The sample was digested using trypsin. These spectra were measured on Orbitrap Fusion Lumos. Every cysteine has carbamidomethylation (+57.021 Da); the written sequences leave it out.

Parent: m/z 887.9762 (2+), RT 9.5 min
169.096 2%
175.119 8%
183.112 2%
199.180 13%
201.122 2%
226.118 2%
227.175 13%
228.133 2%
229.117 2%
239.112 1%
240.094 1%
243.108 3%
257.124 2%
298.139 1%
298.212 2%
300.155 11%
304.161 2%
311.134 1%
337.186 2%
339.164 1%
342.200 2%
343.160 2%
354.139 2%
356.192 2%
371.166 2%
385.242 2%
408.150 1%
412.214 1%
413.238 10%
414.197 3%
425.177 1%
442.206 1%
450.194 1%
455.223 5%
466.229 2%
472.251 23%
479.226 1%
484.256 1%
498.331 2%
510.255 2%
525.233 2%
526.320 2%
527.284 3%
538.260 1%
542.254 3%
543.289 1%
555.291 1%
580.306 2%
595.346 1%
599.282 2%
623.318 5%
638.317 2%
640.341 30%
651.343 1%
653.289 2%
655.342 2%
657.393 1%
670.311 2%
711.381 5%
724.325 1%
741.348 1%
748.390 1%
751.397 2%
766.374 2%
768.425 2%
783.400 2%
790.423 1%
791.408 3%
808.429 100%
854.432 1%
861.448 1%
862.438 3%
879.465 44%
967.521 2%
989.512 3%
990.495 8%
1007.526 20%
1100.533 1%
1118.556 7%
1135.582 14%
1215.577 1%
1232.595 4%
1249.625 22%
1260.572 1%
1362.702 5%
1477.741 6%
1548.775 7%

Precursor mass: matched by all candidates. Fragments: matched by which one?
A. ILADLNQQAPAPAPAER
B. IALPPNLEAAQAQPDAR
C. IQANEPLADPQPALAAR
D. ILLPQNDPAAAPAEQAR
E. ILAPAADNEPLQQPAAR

Selected: A, ILADLNQQAPAPAPAER.

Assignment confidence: 99%
Peak annotations: 169.096 = int. AP; 175.119 = y(1); 199.180 = a(2); 201.122 = int. DL-28; 227.175 = b(2); 228.133 = int. LN; 229.117 = int. DL; 243.108 = int. NQ; 257.124 = int. QQ; 298.139 = int. PAE; 298.212 = b(3); 300.155 = int. LAD; 304.161 = y(2); 337.186 = int. APAP; 343.160 = int. DLN; 356.192 = int. LNQ; 371.166 = int. NQQ; 385.242 = a(4); 413.238 = b(4); 414.197 = int. ADLN; 442.206 = int. NQQA; 455.223 = y(4)-17; 466.229 = int. PAPAE; 472.251 = y(4); 498.331 = a(5); 526.320 = b(5); 543.289 = y(5); 623.318 = y(6)-17; 640.341 = y(6); 711.381 = y(7); 751.397 = b(7)-17; 766.374 = y(15)-17^2; 768.425 = b(7); 790.423 = y(8)-18; 791.408 = y(8)-17; 808.429 = y(8); 861.448 = y(9)-18; 862.438 = y(9)-17; 879.465 = y(9); 967.521 = b(9); 989.512 = y(10)-18; 990.495 = y(10)-17; 1007.526 = y(10); 1118.556 = y(11)-17; 1135.582 = y(11); 1232.595 = y(12)-17; 1249.625 = y(12); 1362.702 = y(13); 1477.741 = y(14); 1548.775 = y(15)